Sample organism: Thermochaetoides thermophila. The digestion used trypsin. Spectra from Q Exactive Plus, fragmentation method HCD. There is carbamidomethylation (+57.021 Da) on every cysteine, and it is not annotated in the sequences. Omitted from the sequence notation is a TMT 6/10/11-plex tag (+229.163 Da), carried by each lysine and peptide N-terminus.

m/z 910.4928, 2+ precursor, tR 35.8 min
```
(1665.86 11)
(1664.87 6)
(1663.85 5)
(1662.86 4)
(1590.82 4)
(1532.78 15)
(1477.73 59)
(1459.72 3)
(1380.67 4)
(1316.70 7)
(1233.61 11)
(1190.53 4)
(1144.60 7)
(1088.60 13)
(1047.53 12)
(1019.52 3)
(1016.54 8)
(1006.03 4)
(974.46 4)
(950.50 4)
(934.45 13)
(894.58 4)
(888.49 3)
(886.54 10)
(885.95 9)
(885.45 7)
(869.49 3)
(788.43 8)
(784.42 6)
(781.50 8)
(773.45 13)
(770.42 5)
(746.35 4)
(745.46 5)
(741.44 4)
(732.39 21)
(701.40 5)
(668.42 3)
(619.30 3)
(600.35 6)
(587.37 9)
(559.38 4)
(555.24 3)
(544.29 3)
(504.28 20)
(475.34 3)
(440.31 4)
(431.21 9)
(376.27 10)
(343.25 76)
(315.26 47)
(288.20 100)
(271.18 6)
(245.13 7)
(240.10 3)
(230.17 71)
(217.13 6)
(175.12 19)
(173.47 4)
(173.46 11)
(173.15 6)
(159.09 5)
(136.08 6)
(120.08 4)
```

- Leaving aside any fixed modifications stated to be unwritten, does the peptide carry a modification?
  Nope.

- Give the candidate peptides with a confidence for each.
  {"LPFWLSDLDTDIR": "secure, 99%"}

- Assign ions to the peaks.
  175.12 -> y1, 288.20 -> y2, 504.28 -> y4, 619.30 -> y5, 732.39 -> y6, 934.45 -> y8, 1047.53 -> y9, 1233.61 -> y10, 1380.67 -> y11, 1477.73 -> y12, 343.25 -> b1, 440.31 -> b2, 587.37 -> b3, 773.45 -> b4, 886.54 -> b5, 1088.60 -> b7, 1316.70 -> b9, 1532.78 -> b11, 271.18 -> y2-NH3, 1459.72 -> y12-H2O, 315.26 -> a1, 559.38 -> a3, 745.46 -> a4, 217.13 -> internal PF-CO, 245.13 -> internal PF, 431.21 -> internal PFW, 544.29 -> internal PFWL, 746.35 -> internal PFWLSD, 120.08 -> imm(F), 159.09 -> imm(W), 230.17 -> tag ion